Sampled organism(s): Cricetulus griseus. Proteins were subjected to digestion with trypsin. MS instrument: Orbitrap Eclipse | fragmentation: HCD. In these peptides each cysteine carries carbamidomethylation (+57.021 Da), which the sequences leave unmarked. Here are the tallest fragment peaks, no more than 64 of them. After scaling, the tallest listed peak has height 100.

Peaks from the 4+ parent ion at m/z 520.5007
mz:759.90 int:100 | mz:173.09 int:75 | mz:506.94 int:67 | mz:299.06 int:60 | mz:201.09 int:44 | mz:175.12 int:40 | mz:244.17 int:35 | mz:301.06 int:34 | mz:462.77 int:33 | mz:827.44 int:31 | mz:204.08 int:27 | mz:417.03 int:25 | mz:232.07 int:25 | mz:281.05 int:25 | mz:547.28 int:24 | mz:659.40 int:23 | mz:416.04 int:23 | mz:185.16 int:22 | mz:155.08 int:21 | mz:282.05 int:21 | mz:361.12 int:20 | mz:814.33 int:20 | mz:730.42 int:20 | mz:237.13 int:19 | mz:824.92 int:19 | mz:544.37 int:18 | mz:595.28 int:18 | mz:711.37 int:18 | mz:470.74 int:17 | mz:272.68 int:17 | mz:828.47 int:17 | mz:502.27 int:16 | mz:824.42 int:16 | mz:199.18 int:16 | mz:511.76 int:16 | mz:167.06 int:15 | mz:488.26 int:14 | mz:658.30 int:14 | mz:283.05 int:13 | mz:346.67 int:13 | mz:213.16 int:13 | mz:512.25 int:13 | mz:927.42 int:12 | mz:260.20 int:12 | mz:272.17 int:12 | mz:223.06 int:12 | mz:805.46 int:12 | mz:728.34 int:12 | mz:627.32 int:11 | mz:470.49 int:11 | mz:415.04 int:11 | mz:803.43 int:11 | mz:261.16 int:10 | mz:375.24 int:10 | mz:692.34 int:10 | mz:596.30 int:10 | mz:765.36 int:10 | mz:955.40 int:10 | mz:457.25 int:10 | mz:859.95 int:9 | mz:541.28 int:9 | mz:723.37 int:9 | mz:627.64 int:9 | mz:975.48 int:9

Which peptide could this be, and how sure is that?
AECAEPPRDEPPADGALKR
Estimated confidence: 0.99
Not ruled out: n/a

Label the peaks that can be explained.
173.09 -> a2 | 175.12 -> y1 | 201.09 -> b2 | 272.68 -> y5^2 | 361.12 -> b3 | 462.77 -> y9^2 | 506.94 -> y14^3 | 595.28 -> PPRDE internal | 692.34 -> PPRDEP internal | 711.37 -> y13^2 | 730.42 -> y7 | 759.90 -> y14^2 | 824.42 -> y15^2 | 824.92 -> y15^2 iso1 | 859.95 -> y16^2

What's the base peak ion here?
The peak at m/z 759.90 is assigned to y14^2, which represents the last 14 residues (PPRDEPPADGALKR), charge 2+.

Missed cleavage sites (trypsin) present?
The sequence shows 2: after R8 and K18.

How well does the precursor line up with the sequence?
Error in ppm: -5.5 (calculated m/z 520.5036).

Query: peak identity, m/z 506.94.
The m/z 506.94 peak is y14^3, meaning the last 14 residues (PPRDEPPADGALKR), charge 3+.